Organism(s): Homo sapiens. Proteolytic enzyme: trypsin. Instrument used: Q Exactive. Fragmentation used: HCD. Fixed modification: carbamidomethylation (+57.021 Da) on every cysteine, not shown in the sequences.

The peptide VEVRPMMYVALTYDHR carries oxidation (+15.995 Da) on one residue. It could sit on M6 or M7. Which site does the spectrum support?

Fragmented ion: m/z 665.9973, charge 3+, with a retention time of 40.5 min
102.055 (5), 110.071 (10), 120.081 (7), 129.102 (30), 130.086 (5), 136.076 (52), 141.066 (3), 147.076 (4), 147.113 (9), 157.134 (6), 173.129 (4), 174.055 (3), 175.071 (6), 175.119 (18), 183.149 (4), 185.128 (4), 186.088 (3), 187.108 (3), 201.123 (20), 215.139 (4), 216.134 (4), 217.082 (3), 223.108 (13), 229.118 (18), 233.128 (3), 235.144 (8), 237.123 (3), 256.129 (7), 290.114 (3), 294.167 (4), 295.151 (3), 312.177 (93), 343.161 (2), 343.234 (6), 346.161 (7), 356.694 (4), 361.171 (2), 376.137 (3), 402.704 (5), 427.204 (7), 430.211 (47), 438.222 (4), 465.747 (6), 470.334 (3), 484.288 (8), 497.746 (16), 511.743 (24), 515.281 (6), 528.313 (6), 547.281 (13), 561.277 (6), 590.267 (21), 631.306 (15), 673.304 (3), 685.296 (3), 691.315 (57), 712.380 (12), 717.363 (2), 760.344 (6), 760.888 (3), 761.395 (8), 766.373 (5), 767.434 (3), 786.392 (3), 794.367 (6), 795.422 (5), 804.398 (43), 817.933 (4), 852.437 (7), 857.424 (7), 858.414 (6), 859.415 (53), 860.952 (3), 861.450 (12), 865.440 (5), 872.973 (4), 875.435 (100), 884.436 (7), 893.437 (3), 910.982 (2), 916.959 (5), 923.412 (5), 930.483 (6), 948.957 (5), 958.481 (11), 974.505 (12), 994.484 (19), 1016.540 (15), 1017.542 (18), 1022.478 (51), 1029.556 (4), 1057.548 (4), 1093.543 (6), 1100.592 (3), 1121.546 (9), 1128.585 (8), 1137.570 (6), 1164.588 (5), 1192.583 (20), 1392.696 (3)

The ions b6++ at 356.694 and b6 at 712.380 fit M7 and not M6. The modification is on M7: VEVRPMM[Oxidation]YVALTYDHR.

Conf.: 98%
Marked peaks:
  175.119 y1 +R
  312.177 y2 +H
  427.204 y3 +D
  590.267 y4 +Y
  691.315 y5 +T
  346.161 y5++
  804.398 y6 +L
  402.704 y6++
  875.435 y7 +A
  438.222 y7++
  974.505 y8 +V
  1137.570 y9 +Y
  884.436 y14++
  948.957 y15++ +E
  229.118 b2 +VE
  484.288 b4 +VR
  712.380 b6 +PM
  356.694 b6++
  859.415 b7 +M[Oxidation]
  430.211 b7++
  1022.478 b8 +Y
  511.743 b8++
  1121.546 b9 +V
  561.277 b9++
  1192.583 b10 +A
  294.167 y2-H2O
  295.151 y2-NH3
  673.304 y5-H2O
  786.392 y6-H2O
  857.424 y7-H2O
  858.414 y7-NH3
  852.437 y14-CH4SO++
  916.959 y15-CH4SO++
  795.422 b7-CH4SO
  958.481 b8-CH4SO
  1057.548 b9-CH4SO
  1128.585 b10-CH4SO
  201.123 a2
  994.484 a8
  1164.588 a10
  157.134 AL-CO internal
  185.128 AL internal
  215.139 LT internal
  376.137 PMM[Oxidation] internal
  102.055 Imm-E
  110.071 Imm-H
  136.076 Imm-Y